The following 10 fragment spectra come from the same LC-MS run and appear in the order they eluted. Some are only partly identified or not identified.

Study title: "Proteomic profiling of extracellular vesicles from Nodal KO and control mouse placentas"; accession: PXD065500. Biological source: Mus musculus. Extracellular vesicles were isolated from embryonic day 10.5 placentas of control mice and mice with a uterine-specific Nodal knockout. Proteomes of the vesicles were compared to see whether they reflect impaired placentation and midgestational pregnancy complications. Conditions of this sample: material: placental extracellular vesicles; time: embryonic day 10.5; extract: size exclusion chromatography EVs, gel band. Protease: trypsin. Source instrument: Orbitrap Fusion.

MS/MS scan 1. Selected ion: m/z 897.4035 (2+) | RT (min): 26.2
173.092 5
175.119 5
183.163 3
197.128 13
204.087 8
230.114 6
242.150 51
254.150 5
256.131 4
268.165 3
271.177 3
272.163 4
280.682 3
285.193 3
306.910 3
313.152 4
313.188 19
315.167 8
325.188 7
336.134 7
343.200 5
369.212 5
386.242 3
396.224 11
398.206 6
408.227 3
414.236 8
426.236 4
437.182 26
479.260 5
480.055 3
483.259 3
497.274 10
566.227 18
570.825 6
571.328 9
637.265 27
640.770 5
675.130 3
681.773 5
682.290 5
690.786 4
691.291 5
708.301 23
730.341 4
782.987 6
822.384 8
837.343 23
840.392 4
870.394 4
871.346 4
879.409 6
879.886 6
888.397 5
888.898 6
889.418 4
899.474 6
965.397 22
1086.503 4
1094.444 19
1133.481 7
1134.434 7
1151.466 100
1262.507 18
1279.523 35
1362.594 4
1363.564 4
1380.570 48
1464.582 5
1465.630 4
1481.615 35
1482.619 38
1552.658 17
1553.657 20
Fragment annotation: 175.12 is y(1) | 336.13 is y(2) | 437.18 is y(3) | 566.23 is y(4) | 637.27 is y(5) | 708.30 is y(6) | 837.34 is y(7) | 965.40 is y(8) | 1094.44 is y(9) | 1151.47 is y(10) | 1279.52 is y(11) | 1380.57 is y(12) | 690.79 is y(12)^2 | 1481.62 is y(13) | 1552.66 is y(14) | 242.15 is b(3) | 313.19 is b(4) | 414.24 is b(5) | 1086.50 is b(11) | 1134.43 is y(10)-NH3 | 1262.51 is y(11)-NH3 | 1464.58 is y(13)-NH3 | 396.22 is b(5)-H2O | 497.27 is b(6)-H2O | 285.19 is a(4) | 386.24 is a(5) | 888.40 is precursor-H2O^2 | 888.90 is precursor-NH3^2 | 173.09 is int. AT | 230.11 is int. TQ | 254.15 is int. VAT-H2O | 272.16 is int. VAT | 343.20 is int. AVAT | 691.29 is y(12)^2+i | 1482.62 is y(13)+i | 1553.66 is y(14)+i
Top candidate: AAVATTQGEQEAAETC[+58.0055]R
Assignment confidence: fairly high, 90%

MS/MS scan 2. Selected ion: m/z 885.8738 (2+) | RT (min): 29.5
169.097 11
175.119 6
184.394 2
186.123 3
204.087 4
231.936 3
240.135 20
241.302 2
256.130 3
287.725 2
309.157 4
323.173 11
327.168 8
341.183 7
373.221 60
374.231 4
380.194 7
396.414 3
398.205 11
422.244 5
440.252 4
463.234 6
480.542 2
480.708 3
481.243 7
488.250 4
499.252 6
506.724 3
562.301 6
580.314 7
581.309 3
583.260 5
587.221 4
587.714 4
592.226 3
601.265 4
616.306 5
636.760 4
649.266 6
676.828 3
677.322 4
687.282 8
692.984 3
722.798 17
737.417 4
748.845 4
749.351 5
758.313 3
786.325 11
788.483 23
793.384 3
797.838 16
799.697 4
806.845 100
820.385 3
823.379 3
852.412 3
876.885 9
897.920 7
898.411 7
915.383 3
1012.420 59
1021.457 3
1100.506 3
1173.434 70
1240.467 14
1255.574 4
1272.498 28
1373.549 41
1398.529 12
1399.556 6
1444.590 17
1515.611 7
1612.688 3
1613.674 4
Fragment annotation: 175.12 is y(1) | 373.22 is y(3) | 488.25 is y(4) | 649.27 is y(5) | 786.33 is y(6) | 915.38 is y(7) | 1012.42 is y(8) | 1173.43 is y(9) | 587.22 is y(9)^2 | 1272.50 is y(10) | 636.76 is y(10)^2 | 1373.55 is y(11) | 687.28 is y(11)^2 | 1444.59 is y(12) | 722.80 is y(12)^2 | 1515.61 is y(13) | 758.31 is y(13)^2 | 1612.69 is y(14) | 806.85 is y(14)^2 | 256.13 is b(3) | 327.17 is b(4) | 398.21 is b(5) | 499.25 is b(6) | 1398.53 is b(13) | 797.84 is y(14)-H2O^2 | 309.16 is b(4)-H2O | 380.19 is b(5)-H2O | 481.24 is b(6)-H2O | 580.31 is b(7)-H2O | 876.89 is precursor-H2O^2 | 169.10 is int. AP | 240.14 is int. APA | 341.18 is int. PAAT | 440.25 is int. PAATV | 601.27 is int. PAATVC[+58.0055] | 374.23 is y(3)+i | 581.31 is b(7)-H2O+i | 587.71 is y(9)^2+i | 1613.67 is y(14)+i
Top candidate: SAPAATVC[+58.0055]PEHC[+58.0055]DPTR
Assignment confidence: fairly high, 90%

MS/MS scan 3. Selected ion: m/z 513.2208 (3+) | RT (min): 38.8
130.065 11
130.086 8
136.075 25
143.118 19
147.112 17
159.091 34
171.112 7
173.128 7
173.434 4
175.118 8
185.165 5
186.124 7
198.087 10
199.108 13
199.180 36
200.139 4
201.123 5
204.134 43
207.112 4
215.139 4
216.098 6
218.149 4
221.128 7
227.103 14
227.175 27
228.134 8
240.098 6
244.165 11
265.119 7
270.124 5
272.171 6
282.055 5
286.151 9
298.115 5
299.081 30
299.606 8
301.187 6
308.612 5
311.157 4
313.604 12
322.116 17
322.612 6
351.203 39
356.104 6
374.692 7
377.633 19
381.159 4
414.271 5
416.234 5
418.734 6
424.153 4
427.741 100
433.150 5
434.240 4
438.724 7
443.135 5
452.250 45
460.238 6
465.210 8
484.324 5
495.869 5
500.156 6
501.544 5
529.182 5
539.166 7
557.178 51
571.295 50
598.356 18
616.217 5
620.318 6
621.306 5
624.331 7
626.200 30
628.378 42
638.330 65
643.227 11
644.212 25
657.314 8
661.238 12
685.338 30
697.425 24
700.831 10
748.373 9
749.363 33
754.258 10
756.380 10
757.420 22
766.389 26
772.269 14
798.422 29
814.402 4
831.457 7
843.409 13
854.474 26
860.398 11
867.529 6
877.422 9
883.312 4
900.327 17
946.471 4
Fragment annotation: 147.11 is y(1) | 204.13 is y(2) | 351.20 is y(3) | 452.25 is y(4) | 638.33 is y(5) | 766.39 is y(6) | 299.08 is b(2) | 356.10 is b(3) | 443.14 is b(4) | 500.16 is b(5) | 557.18 is b(6) | 644.21 is b(7) | 322.61 is b(7)^2 | 772.27 is b(8) | 900.33 is b(9) | 130.09 is y(1)-NH3 | 186.12 is y(2)-H2O | 434.24 is y(4)-H2O | 620.32 is y(5)-H2O | 621.31 is y(5)-NH3 | 311.16 is y(5)-NH3^2 | 748.37 is y(6)-H2O | 749.36 is y(6)-NH3 | 374.69 is y(6)-H2O^2 | 877.42 is y(7)-NH3 | 438.72 is y(7)-H2O^2 | 539.17 is b(6)-H2O | 626.20 is b(7)-H2O | 313.60 is b(7)-H2O^2 | 754.26 is b(8)-H2O | 377.63 is b(8)-H2O^2 | 529.18 is a(6) | 616.22 is a(7) | 198.09 is int. SQ-H2O | 216.10 is int. SQ | 159.09 is W immonium
Top candidate: C[+58.0055]HGSGGSQQWTFGK
Assignment confidence: fairly high, 90%

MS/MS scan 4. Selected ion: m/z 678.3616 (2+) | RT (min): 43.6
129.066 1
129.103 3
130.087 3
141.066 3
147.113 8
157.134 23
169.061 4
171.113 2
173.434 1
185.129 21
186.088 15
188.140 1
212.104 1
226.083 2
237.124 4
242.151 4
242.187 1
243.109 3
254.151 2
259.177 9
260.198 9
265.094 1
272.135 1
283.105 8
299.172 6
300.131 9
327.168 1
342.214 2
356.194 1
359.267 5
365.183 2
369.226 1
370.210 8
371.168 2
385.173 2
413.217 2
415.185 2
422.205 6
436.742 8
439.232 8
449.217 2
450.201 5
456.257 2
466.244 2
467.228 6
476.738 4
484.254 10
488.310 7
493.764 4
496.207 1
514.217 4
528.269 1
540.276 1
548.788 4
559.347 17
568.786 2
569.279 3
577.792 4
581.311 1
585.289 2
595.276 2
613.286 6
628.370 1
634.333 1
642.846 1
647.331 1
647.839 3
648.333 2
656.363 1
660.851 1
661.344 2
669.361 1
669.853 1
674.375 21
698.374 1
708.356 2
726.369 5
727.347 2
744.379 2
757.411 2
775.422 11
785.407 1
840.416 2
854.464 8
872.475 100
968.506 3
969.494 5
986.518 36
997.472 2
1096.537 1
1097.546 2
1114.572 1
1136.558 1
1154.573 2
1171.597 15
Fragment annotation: 147.11 is y(1) | 449.22 is y(5) | 744.38 is y(8) | 872.48 is y(9) | 436.74 is y(9)^2 | 969.49 is y(10) | 484.25 is b(5) | 129.10 is y(1)-H2O | 130.09 is y(1)-NH3 | 528.27 is y(6)-H2O | 726.37 is y(8)-H2O | 727.35 is y(8)-NH3 | 854.46 is y(9)-H2O | 476.74 is y(10)-NH3^2 | 1136.56 is y(12)-NH3 | 568.79 is y(12)-NH3^2 | 466.24 is b(5)-H2O | 669.36 is precursor-H2O^2 | 669.85 is precursor-NH3^2
Top candidate: TTPSPKTPPGSASK
Assignment confidence: low, 50%
Also possible: TTPSPKPTPGSASK, very low, 5%; another sequence or form, low, 45%
The peaks leave doubt about the order of one residue pair.

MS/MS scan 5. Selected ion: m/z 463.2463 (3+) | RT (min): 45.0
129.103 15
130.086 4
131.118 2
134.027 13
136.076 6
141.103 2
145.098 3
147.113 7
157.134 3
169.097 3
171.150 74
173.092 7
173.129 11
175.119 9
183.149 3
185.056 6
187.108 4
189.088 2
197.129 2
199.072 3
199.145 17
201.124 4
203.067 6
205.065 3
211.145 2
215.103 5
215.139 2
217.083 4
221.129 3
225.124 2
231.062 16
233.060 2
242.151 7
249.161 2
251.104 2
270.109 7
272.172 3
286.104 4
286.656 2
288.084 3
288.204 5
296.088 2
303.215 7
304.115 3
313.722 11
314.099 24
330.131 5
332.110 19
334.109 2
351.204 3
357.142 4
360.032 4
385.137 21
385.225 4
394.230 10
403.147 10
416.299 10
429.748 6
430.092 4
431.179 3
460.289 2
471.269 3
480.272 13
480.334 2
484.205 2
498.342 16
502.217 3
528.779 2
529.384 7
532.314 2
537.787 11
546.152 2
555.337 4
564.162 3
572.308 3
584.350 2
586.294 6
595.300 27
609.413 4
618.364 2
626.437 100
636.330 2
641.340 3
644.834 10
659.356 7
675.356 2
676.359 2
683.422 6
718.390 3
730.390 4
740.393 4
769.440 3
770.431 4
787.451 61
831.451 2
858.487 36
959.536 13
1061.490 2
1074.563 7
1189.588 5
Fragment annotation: 147.11 is y(1) | 303.22 is y(2) | 416.30 is y(3) | 529.38 is y(4) | 626.44 is y(5) | 313.72 is y(5)^2 | 787.45 is y(6) | 394.23 is y(6)^2 | 858.49 is y(7) | 429.75 is y(7)^2 | 959.54 is y(8) | 480.27 is y(8)^2 | 1074.56 is y(9) | 537.79 is y(9)^2 | 1189.59 is y(10) | 595.30 is y(10)^2 | 644.83 is y(11)^2 | 199.15 is b(2) | 129.10 is y(1)-H2O | 130.09 is y(1)-NH3 | 609.41 is y(5)-NH3 | 770.43 is y(6)-NH3 | 471.27 is y(8)-H2O^2 | 528.78 is y(9)-H2O^2 | 586.29 is y(10)-H2O^2 | 171.15 is a(2) | 145.10 is int. TA-CO | 173.09 is int. TA | 183.15 is int. PL-CO | 187.11 is int. VD-CO | 189.09 is int. DT-CO | 199.07 is int. DT-H2O | 203.07 is int. DD-CO | 205.07 is int. AC[+58.0055]-CO | 211.15 is int. PL | 215.10 is int. VD | 217.08 is int. DT | 231.06 is int. DD | 233.06 is int. AC[+58.0055] | 314.10 is int. DDT-H2O | 330.13 is int. VDD | 332.11 is int. DDT | 334.11 is int. TAC[+58.0055] | 403.15 is int. DDTA | 431.18 is int. VDDT | 480.33 is int. PLLR
Top candidate: VVDDTAC[+58.0055]PLLRK
Assignment confidence: fairly high, 90%

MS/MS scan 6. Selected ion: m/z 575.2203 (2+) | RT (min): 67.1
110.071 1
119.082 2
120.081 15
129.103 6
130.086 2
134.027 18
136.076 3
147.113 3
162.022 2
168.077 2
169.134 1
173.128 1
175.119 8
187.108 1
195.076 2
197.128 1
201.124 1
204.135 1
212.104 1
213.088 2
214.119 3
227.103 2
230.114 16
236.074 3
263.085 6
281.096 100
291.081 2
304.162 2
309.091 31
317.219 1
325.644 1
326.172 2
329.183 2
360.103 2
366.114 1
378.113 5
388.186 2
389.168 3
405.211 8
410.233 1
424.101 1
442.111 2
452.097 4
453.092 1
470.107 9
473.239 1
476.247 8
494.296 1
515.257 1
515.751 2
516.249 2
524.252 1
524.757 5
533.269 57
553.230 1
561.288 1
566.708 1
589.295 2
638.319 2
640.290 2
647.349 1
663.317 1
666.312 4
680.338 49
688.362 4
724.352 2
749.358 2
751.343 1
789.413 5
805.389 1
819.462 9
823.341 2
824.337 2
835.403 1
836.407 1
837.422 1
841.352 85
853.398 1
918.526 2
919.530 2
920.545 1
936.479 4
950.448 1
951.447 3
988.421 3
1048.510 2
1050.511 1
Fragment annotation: 175.12 is y(1) | 304.16 is y(2) | 405.21 is y(3) | 476.25 is y(4) | 533.27 is y(5) | 680.34 is y(6) | 841.35 is y(7) | 988.42 is y(8) | 309.09 is b(2) | 470.11 is b(3) | 388.19 is y(3)-NH3 | 230.11 is y(4)-NH3^2 | 515.26 is y(5)-H2O | 663.32 is y(6)-NH3 | 823.34 is y(7)-H2O | 291.08 is b(2)-H2O | 452.10 is b(3)-H2O | 134.03 is a(1) | 281.10 is a(2) | 442.11 is a(3) | 566.71 is precursor-NH3^2 | 366.11 is int. C[+58.0055]FG | 120.08 is F immonium
Top candidate: C[+58.0055]FC[+58.0055]FGATER
Assignment confidence: fairly high, 90%

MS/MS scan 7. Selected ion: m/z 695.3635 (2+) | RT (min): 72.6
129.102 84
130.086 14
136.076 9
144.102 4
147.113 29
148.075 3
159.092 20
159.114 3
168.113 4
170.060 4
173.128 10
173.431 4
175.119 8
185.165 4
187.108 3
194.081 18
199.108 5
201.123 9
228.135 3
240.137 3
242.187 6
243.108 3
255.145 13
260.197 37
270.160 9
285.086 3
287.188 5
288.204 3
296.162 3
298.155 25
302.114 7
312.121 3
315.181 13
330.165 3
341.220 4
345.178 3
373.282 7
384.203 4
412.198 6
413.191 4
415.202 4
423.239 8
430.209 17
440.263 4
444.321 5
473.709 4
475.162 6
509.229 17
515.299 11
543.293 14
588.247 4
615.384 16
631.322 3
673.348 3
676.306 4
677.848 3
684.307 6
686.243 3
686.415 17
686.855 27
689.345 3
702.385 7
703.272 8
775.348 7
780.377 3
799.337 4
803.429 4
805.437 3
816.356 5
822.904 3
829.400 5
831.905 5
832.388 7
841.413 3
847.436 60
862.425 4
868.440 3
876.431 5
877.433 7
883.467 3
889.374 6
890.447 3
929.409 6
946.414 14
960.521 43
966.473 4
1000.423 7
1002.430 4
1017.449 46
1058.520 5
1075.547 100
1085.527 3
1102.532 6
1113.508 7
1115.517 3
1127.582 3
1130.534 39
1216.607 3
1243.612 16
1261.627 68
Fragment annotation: 147.11 is y(1) | 260.20 is y(2) | 373.28 is y(3) | 444.32 is y(4) | 615.38 is y(6) | 686.42 is y(7) | 847.44 is y(8) | 960.52 is y(9) | 1075.55 is y(10) | 1261.63 is y(11) | 631.32 is y(11)^2 | 315.18 is b(2) | 430.21 is b(3) | 543.29 is b(4) | 775.35 is b(6) | 946.41 is b(8) | 473.71 is b(8)^2 | 1017.45 is b(9) | 509.23 is b(9)^2 | 1130.53 is b(10) | 1243.61 is b(11) | 129.10 is y(1)-H2O | 130.09 is y(1)-NH3 | 242.19 is y(2)-H2O | 1058.52 is y(10)-NH3 | 298.16 is b(2)-NH3 | 412.20 is b(3)-H2O | 1000.42 is b(9)-NH3 | 1113.51 is b(10)-NH3 | 287.19 is a(2) | 515.30 is a(4) | 1102.53 is a(10) | 686.86 is precursor-NH3^2 | 243.11 is int. AGN | 302.11 is int. WD | 415.20 is int. WDI | 159.09 is W immonium
Top candidate: KWDIC[+58.0055]AGNAILK
Assignment confidence: fairly high, 90%

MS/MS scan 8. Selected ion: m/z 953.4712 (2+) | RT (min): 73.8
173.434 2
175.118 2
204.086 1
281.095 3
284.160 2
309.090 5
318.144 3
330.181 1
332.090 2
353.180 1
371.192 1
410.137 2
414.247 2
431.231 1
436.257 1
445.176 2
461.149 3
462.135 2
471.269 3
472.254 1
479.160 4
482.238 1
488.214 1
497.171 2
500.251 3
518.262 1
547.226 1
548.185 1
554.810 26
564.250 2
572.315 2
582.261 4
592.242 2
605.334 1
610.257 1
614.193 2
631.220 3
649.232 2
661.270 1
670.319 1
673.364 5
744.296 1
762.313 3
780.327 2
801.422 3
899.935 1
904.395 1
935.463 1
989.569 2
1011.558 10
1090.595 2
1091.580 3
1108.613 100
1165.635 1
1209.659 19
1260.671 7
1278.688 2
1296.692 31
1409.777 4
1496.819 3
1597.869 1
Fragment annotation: 175.12 is y(1) | 414.25 is y(4) | 471.27 is y(5) | 572.32 is y(6) | 673.36 is y(7) | 801.42 is y(8) | 1011.56 is y(10) | 1108.61 is y(11) | 554.81 is y(11)^2 | 1209.66 is y(12) | 605.33 is y(12)^2 | 1296.69 is y(13) | 1409.78 is y(14) | 1496.82 is y(15) | 1597.87 is y(16) | 309.09 is b(2) | 410.14 is b(3) | 497.17 is b(4) | 610.26 is b(5) | 1090.60 is y(11)-H2O | 1091.58 is y(11)-NH3 | 1278.69 is y(13)-H2O | 479.16 is b(4)-H2O | 592.24 is b(5)-H2O | 780.33 is b(7)-H2O | 281.10 is a(2) | 582.26 is a(5) | 436.26 is int. PPLQ
Top candidate: FC[+58.0055]TSLSTPPLQTTGPAAR
Assignment confidence: fairly high, 90%

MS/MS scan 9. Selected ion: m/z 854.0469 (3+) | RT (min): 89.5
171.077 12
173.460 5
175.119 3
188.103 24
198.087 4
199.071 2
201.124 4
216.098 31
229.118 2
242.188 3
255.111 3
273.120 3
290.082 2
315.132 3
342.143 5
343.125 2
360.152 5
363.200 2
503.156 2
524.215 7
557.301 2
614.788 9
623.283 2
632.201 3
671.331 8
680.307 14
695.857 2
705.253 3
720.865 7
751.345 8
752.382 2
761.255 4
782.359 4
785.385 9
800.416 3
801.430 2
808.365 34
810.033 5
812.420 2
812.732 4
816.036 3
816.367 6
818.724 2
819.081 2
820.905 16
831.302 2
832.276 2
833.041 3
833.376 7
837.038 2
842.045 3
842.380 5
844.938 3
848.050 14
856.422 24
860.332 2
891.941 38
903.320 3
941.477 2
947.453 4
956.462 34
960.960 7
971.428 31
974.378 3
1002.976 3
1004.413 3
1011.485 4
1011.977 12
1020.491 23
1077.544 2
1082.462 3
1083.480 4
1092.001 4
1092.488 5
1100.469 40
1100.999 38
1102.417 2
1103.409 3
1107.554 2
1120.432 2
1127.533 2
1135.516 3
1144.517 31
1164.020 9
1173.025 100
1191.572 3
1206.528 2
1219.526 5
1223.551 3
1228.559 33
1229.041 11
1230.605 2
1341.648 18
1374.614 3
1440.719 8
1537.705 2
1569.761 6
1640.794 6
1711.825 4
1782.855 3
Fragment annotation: 175.12 is y(1) | 363.20 is y(3) | 524.22 is y(4) | 623.28 is y(5) | 680.31 is y(6) | 751.35 is y(7) | 808.37 is y(8) | 971.43 is y(9) | 1100.47 is y(10) | 1228.56 is y(11) | 614.79 is y(11)^2 | 1341.65 is y(12) | 671.33 is y(12)^2 | 1440.72 is y(13) | 720.87 is y(13)^2 | 1569.76 is y(14) | 785.39 is y(14)^2 | 1640.79 is y(15) | 820.91 is y(15)^2 | 1711.83 is y(16) | 856.42 is y(16)^2 | 891.94 is y(17)^2 | 956.46 is y(18)^2 | 1020.49 is y(19)^2 | 1101.00 is y(20)^2 | 1144.52 is y(21)^2 | 1173.03 is y(22)^2 | 782.36 is y(22)^3 | 1223.55 is y(23)^2 | 816.04 is y(23)^3 | 216.10 is b(2) | 273.12 is b(3) | 360.15 is b(4) | 1120.43 is b(11) | 1082.46 is y(10)-H2O | 947.45 is y(18)-H2O^2 | 1011.49 is y(19)-H2O^2 | 1011.98 is y(19)-NH3^2 | 1092.00 is y(20)-H2O^2 | 1092.49 is y(20)-NH3^2 | 1135.52 is y(21)-H2O^2 | 1164.02 is y(22)-H2O^2 | 198.09 is b(2)-H2O | 199.07 is b(2)-NH3 | 255.11 is b(3)-H2O | 342.14 is b(4)-H2O | 343.13 is b(4)-NH3 | 503.16 is b(5)-H2O | 632.20 is b(6)-NH3 | 831.30 is b(8)-H2O | 832.28 is b(8)-NH3 | 903.32 is b(9)-NH3 | 1102.42 is b(11)-H2O | 188.10 is a(2) | 848.05 is precursor-H2O^3 | 201.12 is int. EV-CO | 229.12 is int. EV | 242.19 is int. LK | 290.08 is int. C[+58.0055]Q | 816.37 is y(23)^3+i
Top candidate: NTGSC[+58.0055]QEAAAEVLKEYGAGVC[+58.0055]STR
Assignment confidence: fairly high, 90%

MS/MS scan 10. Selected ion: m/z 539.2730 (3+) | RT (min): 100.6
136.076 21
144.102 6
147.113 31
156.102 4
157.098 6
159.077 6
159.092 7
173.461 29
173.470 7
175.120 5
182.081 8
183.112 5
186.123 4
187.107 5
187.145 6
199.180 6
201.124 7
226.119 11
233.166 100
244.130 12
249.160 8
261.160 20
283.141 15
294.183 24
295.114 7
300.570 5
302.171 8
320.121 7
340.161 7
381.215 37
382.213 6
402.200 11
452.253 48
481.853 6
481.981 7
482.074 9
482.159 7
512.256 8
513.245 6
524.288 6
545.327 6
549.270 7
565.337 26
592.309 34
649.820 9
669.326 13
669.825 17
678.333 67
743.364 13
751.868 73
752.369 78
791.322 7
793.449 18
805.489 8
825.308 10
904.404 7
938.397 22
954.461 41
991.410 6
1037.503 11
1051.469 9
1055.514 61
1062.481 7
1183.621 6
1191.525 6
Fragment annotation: 147.11 is y(1) | 294.18 is y(2) | 381.22 is y(3) | 452.25 is y(4) | 565.34 is y(5) | 793.45 is y(7) | 954.46 is y(8) | 1055.51 is y(9) | 592.31 is y(10)^2 | 649.82 is y(11)^2 | 678.33 is y(12)^2 | 751.87 is y(13)^2 | 261.16 is b(2) | 938.40 is b(8) | 1037.50 is y(9)-H2O | 669.33 is y(12)-H2O^2 | 669.83 is y(12)-NH3^2 | 233.17 is a(2) | 159.08 is int. AS | 244.13 is int. DK | 320.12 is int. FGD | 402.20 is int. GDKT | 382.21 is y(3)+i | 752.37 is y(13)^2+i
Top candidate: LFGDKTC[+58.0055]DLLASFK
Assignment confidence: fairly high, 90%